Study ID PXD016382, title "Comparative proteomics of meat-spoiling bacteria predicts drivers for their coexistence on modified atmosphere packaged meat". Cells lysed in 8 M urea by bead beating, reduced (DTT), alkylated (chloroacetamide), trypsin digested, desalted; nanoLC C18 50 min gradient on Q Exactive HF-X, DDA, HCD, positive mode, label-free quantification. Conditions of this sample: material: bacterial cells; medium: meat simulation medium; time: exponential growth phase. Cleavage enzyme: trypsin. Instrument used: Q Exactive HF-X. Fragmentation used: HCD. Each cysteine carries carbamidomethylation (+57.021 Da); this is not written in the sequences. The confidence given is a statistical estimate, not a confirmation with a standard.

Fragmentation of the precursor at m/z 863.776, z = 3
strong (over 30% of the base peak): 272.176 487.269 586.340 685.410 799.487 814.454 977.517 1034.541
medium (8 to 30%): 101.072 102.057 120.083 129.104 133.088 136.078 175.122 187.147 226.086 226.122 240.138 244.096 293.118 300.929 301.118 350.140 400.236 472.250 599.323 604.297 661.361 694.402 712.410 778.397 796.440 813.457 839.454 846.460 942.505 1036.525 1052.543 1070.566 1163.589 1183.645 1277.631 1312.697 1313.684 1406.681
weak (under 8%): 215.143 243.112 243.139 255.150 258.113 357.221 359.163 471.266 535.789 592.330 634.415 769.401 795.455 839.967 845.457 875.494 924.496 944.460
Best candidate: EKVNQLTEQLENEGYEVVSQPR (secure)
Modified residues: none | Elemental formula: C110H177N31O41 | Monoisotopic mass: 2588.2718 Da | Explained intensity: 82% | Backbone bonds with an ion: 19 of 21 | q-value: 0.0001 | Precursor neutral mass: 2588.306 Da
Labelled peaks: 101.07 -> immonium Q | 102.06 -> a1 | 136.08 -> immonium Y | 175.12 -> y1 | 187.15 -> int. LT-CO | 215.14 -> int. LT | 226.09 -> int. EN-H2O | 226.12 -> int. QP | 240.14 -> b2-H2O | 243.11 -> int. NQ | 243.14 -> int. LE | 244.10 -> int. EN | 255.15 -> y2-NH3 | 258.11 -> int. EQ | 272.18 -> y2 | 293.12 -> int. YE | 301.12 -> int. NEG | 350.14 -> int. EGY | 357.22 -> b3 | 359.16 -> int. TEQ | 400.24 -> y3 | 471.27 -> b4 | 472.25 -> int. QLTE | 487.27 -> y4 | 535.79 -> b9(2+) | 586.34 -> y5 | 592.33 -> b10(2+) | 599.32 -> b5 | 685.41 -> y6 | 694.40 -> b6-H2O | 712.41 -> b6 | 778.40 -> b13(2+) | 795.46 -> b7-H2O | 796.44 -> y7-H2O | 813.46 -> b7 | 814.45 -> y7 | 924.50 -> b8-H2O | 942.51 -> b8 | 977.52 -> y8 | 1034.54 -> y9 | 1052.54 -> b9-H2O | 1070.57 -> b9 | 1163.59 -> y10 | 1183.65 -> b10 | 1277.63 -> y11 | 1312.70 -> b11 | 1406.68 -> y12